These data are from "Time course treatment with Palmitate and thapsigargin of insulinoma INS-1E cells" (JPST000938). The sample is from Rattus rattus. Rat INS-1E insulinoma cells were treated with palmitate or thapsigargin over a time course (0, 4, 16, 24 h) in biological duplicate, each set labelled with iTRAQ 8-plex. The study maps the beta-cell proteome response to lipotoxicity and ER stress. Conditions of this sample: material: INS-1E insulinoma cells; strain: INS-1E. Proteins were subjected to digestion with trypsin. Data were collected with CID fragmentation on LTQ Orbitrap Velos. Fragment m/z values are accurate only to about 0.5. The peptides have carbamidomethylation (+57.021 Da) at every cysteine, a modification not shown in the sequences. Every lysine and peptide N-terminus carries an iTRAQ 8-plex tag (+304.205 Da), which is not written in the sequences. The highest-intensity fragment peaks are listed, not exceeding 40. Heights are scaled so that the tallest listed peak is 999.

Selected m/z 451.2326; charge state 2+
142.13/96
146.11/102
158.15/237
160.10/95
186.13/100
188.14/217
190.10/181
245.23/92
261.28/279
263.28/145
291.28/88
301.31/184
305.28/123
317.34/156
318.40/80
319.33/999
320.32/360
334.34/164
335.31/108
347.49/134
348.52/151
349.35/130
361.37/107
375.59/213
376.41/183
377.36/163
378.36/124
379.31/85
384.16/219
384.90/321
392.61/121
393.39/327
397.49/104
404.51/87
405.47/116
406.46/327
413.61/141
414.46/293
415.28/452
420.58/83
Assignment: no confident match